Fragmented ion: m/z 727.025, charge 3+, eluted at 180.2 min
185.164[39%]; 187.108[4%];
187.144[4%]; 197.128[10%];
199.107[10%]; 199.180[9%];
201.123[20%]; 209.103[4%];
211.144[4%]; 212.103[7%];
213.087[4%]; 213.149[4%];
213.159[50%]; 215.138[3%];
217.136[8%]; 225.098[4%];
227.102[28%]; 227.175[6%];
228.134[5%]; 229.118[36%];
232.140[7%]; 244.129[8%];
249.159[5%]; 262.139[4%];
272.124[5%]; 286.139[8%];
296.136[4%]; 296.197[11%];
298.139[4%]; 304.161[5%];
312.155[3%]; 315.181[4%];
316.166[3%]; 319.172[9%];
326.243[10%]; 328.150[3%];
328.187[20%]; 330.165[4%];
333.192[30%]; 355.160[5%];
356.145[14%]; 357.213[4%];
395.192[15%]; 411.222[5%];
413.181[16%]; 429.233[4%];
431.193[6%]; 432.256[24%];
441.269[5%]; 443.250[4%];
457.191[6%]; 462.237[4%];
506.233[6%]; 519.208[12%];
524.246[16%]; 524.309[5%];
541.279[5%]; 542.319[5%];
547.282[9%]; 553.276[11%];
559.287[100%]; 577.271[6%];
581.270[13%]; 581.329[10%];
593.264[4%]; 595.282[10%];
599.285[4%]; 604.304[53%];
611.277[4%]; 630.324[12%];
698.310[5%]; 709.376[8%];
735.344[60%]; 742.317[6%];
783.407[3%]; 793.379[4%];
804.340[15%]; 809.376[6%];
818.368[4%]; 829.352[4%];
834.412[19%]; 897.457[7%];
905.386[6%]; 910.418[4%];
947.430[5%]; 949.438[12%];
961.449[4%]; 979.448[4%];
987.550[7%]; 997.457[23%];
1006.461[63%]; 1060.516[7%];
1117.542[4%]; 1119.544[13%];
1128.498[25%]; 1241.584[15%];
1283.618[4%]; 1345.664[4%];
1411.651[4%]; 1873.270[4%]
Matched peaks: [(1006.461, "y10"), (735.344, "y7"), (604.304, "y6"), (229.118, "b2"), (432.256, "y4"), (328.187, "b3"), (201.123, "a2"), (834.412, "y8"), (356.145, "int PEE"), (1119.544, "y11"), (519.208, "int PEEY"), (949.438, "y9"), (319.172, "y3"), (547.282, "y5"), (286.139, "int LGD"), (232.140, "y2"), (1060.516, "b9"), (897.457, "b8"), (457.191, "int TPEE"), (542.319, "b5"), (524.309, "b5-H2O"), (441.269, "b4"), (272.124, "int GDV"), (1411.651, "y13"), (443.250, "int EVIT"), (328.150, "int TPE")]
Proposed peptide: VEVITPEEYLGDVMGDLSGR
Conf.: 0.99
Not ruled out: none
Molecular formula: C94H151N23O34S
Calculated mass: 2178.0515 Da
Explained intensity: 37%
Cleavages seen: 16 of 19
Observed mass: 2178.053 Da
Stretches of unproven order: V1-E2, P6-E7, G19-R20

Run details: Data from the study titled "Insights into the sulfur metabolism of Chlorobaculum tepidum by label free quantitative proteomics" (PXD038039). The sample was prepared from Chlorobaculum tepidum TLS. Sample conditions: material: whole cell lysate; time: 20 hours post incubation. For digestion, trypsin was used. The technique used to fragment the peptides was HCD.